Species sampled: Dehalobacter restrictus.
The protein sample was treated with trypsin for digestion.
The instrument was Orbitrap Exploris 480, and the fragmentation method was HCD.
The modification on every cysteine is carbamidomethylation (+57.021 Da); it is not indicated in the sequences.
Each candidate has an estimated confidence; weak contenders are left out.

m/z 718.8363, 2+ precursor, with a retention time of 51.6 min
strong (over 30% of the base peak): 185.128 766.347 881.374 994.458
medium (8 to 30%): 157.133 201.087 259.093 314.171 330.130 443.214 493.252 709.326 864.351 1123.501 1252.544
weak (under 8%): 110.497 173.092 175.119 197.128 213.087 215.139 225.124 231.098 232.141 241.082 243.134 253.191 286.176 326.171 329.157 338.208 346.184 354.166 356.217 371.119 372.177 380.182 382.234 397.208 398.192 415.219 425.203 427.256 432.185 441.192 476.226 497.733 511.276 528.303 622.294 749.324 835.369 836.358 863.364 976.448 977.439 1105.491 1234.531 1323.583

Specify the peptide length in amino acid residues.
Number of residues: 13.

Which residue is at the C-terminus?
R, that is, arginine.

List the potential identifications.
* LAEELN(deam)GSEFNGR (0.99)

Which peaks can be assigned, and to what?
y1	175.119
y2	232.141
y3	346.184
y4	493.252
y5	622.294
y6	709.326
y7	766.347
y8	881.374
y8^2	441.192
y9	994.458
y9^2	497.733
y10	1123.501
y11	1252.544
y12	1323.583
b2	185.128
b3	314.171
b4	443.214
y3-NH3	329.157
y4-NH3	476.226
y7-NH3	749.324
y8-H2O	863.364
y8-NH3	864.351
y8-H2O^2	432.185
y9-H2O	976.448
y9-NH3	977.439
y10-H2O	1105.491
y11-H2O	1234.531
b4-H2O	425.203
a2	157.133
a3	286.176
a4	415.219
int. AE-CO	173.092
int. AE	201.087
int. EL-CO	215.139
int. EL-H2O	225.124
int. EE-CO	231.098
int. EE-H2O	241.082
int. EL	243.134
int. EE	259.093
int. AEE	330.130
int. EEL-H2O	354.166
int. EEL	372.177

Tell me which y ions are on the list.
y1, y2, y3, y4, y5, y6, y7, y8, y9, y10, y11 and y12.